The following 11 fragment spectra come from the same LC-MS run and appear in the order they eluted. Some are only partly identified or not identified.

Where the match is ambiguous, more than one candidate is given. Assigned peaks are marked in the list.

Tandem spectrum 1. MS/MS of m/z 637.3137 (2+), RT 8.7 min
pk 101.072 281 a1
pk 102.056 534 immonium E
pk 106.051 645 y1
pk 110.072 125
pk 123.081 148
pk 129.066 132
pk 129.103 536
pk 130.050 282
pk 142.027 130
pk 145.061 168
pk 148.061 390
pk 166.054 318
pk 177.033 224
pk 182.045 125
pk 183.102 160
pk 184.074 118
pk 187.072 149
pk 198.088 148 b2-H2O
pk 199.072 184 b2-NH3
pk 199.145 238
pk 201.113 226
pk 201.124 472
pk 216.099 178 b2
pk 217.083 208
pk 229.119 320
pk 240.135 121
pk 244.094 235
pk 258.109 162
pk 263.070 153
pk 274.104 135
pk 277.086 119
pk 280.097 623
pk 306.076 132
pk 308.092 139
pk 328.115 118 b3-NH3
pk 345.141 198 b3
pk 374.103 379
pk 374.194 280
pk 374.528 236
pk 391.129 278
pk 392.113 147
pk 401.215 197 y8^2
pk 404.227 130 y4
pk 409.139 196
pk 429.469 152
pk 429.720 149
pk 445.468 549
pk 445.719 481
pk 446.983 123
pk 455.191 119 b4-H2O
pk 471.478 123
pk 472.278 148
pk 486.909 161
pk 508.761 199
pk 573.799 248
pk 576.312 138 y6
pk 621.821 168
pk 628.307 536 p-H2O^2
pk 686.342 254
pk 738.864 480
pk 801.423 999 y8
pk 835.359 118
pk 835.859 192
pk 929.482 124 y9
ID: QSEQPQTAAARS (prob. 98%)

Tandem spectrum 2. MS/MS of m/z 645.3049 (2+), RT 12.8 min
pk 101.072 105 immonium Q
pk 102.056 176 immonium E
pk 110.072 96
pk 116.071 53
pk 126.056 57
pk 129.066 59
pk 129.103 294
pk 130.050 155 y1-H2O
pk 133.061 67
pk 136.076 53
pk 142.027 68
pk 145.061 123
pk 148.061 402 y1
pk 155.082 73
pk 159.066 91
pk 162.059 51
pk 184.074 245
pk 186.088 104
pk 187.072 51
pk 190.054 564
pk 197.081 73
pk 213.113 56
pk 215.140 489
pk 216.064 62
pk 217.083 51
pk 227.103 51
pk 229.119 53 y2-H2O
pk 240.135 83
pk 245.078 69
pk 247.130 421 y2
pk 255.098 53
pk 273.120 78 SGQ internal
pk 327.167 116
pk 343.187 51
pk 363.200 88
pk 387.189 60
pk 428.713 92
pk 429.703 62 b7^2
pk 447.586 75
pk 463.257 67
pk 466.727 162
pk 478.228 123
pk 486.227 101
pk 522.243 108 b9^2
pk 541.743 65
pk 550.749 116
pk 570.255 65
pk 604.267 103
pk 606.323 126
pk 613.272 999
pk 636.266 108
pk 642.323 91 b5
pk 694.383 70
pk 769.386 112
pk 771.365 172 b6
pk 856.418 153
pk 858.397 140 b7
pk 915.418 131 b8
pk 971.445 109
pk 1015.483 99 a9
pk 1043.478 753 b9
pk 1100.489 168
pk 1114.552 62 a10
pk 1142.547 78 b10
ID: IREQDESGQVE (prob. 95%)

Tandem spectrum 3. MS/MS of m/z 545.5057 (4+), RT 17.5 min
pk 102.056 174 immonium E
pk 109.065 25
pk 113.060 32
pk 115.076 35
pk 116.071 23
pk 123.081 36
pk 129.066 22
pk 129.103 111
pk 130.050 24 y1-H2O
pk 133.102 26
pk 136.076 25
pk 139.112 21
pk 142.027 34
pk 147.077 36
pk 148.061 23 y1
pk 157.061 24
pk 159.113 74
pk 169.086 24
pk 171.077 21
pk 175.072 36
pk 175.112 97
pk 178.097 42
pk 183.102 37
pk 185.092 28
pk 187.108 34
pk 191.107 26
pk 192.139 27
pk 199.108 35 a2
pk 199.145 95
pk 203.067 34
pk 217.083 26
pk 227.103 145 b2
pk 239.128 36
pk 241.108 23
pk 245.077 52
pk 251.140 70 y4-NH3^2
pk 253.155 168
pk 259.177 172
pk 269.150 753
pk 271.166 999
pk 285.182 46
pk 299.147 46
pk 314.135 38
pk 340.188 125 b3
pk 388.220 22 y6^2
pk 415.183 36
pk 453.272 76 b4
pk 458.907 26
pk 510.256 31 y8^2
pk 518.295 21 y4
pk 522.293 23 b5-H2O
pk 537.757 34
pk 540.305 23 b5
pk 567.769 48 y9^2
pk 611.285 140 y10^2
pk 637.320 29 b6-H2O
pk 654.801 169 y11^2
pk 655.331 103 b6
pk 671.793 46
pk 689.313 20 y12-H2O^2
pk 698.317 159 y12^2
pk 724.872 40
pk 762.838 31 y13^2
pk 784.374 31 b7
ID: PEILSDESSSDEDEKKNKE (prob. 99%)

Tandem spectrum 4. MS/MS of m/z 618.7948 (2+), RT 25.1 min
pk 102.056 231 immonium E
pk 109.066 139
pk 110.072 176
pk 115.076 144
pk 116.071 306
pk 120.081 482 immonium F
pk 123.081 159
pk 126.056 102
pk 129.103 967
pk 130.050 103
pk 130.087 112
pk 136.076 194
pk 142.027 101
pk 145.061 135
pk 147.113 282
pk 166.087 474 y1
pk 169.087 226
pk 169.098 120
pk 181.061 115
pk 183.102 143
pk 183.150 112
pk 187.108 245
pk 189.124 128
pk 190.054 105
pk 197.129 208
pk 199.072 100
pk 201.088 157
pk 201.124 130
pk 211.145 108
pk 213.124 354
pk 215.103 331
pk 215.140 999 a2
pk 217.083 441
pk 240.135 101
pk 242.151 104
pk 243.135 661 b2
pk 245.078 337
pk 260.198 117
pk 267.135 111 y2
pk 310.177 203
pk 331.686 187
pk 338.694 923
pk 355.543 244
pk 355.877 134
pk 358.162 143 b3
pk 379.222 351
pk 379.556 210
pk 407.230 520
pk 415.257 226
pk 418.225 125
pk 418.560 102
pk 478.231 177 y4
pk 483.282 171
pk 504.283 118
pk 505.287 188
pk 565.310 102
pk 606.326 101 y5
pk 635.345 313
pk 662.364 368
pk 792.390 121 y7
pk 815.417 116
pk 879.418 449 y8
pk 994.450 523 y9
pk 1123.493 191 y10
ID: IEDSGEKPNTF (prob. 99%)

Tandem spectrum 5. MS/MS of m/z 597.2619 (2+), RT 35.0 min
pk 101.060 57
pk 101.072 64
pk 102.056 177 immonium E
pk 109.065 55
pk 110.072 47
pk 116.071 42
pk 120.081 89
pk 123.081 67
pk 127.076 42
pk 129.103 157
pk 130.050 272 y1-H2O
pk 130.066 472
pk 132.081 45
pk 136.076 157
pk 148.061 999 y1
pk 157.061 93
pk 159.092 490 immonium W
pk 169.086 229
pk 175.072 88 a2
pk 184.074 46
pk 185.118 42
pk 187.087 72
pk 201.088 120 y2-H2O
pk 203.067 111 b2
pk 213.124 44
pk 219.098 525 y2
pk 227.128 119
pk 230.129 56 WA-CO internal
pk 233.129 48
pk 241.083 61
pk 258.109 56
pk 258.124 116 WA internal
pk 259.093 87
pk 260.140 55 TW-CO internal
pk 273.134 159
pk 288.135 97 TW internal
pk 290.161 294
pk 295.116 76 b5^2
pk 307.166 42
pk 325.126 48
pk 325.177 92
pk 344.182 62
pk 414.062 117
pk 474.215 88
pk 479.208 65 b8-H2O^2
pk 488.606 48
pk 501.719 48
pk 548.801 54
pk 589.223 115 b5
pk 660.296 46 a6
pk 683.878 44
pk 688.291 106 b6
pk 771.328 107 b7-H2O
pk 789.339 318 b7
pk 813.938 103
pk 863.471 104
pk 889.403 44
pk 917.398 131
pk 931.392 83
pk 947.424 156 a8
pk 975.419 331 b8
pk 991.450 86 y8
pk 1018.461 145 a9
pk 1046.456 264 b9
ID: SDDDRVTWAE (prob. 95%)

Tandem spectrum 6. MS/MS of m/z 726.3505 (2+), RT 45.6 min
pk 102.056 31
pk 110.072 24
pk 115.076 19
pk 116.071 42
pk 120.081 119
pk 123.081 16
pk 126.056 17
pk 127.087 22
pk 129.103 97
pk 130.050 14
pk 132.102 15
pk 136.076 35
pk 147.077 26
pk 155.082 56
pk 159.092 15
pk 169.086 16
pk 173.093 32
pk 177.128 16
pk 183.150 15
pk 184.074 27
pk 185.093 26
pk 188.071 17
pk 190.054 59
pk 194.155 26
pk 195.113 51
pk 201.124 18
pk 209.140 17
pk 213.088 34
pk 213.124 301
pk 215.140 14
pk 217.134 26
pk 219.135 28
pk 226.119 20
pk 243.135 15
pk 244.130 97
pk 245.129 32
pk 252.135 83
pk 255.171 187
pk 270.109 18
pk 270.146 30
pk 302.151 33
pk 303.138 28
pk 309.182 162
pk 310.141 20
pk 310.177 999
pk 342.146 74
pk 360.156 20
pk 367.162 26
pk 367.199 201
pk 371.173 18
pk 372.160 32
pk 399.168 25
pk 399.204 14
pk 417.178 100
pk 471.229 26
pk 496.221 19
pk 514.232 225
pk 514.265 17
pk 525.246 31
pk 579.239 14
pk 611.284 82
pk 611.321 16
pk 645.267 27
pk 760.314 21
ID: no peptide assigned

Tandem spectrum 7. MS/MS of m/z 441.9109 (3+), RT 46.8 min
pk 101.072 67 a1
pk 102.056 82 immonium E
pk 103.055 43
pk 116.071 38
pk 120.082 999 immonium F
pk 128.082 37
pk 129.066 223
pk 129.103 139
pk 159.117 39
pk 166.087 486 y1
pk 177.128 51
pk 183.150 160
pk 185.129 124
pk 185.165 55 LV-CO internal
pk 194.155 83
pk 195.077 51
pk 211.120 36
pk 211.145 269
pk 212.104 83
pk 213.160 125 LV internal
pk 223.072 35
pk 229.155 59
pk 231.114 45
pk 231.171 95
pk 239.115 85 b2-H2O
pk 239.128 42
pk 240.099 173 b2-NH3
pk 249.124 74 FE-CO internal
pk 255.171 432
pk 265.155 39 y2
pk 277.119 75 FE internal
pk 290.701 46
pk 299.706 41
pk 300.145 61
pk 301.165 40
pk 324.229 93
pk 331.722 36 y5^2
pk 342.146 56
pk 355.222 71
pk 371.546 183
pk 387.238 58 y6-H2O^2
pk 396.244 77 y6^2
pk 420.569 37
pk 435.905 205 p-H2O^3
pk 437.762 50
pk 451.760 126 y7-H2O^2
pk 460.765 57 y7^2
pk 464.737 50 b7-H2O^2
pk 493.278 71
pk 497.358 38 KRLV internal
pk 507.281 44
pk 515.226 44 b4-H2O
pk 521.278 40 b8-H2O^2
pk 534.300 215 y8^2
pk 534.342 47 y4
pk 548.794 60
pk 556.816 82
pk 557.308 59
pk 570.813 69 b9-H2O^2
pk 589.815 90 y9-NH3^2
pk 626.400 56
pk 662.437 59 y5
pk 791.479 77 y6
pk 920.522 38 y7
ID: QQFEEKRLVF (prob. 90%)

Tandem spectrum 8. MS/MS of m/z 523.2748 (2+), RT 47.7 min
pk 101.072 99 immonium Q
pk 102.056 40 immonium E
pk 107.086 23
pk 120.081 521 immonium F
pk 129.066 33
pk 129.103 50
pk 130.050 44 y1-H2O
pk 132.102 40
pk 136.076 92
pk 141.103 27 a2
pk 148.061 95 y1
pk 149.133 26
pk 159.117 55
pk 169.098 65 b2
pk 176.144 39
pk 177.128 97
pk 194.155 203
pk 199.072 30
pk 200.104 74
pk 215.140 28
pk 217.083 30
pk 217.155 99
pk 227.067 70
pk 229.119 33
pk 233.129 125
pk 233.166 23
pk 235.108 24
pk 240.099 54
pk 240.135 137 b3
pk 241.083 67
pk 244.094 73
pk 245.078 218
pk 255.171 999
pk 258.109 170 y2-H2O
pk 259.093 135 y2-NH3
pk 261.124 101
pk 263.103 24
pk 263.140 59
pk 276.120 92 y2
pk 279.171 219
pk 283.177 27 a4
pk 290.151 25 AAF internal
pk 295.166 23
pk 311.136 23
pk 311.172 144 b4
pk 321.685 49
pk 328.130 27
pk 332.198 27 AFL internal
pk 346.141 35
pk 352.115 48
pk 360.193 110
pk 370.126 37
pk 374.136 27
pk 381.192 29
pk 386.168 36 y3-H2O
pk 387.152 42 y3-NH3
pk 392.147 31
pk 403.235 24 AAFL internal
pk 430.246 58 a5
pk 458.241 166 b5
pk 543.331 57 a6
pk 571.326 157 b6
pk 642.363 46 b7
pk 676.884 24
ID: PAAAFLAQQE (prob. 99%)

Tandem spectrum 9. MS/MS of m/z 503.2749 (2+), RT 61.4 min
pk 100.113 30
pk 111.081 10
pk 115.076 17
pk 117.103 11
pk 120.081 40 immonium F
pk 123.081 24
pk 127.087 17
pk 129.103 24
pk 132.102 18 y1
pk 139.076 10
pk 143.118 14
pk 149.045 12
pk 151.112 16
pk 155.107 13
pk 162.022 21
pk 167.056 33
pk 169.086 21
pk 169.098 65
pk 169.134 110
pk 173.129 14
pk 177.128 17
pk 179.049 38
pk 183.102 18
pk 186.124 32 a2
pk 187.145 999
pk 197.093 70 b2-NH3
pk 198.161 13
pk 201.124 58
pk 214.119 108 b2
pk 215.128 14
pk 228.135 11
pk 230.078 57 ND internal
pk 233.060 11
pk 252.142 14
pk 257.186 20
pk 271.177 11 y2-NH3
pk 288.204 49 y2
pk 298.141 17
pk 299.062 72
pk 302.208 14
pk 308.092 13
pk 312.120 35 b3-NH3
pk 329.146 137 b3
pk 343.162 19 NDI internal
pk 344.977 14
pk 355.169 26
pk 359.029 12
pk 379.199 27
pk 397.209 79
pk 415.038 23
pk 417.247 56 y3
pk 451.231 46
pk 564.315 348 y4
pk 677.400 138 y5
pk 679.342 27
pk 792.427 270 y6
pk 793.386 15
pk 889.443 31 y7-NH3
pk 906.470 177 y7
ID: VNDIFERI (prob. 99%)

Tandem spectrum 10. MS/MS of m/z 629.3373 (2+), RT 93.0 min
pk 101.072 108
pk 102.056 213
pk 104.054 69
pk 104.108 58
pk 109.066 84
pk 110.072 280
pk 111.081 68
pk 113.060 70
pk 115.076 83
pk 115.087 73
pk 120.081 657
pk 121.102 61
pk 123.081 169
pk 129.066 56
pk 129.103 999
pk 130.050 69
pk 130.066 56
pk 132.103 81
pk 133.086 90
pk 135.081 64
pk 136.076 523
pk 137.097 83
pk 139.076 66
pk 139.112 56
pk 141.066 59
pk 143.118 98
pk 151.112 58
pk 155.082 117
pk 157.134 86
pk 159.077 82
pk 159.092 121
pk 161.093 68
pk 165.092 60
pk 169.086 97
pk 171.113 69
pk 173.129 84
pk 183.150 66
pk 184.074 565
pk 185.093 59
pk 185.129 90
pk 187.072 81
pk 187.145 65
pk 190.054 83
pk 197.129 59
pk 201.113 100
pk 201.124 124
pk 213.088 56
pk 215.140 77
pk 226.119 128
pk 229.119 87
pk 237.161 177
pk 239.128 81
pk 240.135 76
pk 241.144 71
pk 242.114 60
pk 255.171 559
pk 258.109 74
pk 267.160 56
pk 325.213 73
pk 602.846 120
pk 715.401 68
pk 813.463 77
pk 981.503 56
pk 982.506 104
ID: not identified

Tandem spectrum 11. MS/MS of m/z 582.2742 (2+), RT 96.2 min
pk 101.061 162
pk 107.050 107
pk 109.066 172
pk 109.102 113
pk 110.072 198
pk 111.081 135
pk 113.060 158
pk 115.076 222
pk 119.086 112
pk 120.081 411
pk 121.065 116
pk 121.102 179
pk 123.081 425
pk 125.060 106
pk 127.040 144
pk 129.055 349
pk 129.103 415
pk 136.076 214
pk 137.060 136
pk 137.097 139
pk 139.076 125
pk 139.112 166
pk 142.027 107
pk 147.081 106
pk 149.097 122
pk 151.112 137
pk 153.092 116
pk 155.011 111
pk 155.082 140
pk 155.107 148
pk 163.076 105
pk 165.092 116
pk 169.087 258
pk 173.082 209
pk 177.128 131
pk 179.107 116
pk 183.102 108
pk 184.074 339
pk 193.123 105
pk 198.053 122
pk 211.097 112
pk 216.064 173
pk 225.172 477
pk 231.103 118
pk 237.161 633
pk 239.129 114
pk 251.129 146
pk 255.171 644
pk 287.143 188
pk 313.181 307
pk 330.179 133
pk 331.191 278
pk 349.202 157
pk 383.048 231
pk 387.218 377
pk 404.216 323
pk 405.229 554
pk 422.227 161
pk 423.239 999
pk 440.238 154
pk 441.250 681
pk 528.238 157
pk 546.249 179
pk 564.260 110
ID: no confident match

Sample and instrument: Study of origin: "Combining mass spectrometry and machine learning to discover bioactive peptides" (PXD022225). The sample originates from Mus musculus. Sample conditions: material: brain; strain: C57BL/KS; genotype: Lepr db/+; health: lean control; time: age 15 weeks. No protease digestion was performed before the peptides were measured. Tandem mass spectra were obtained by HCD.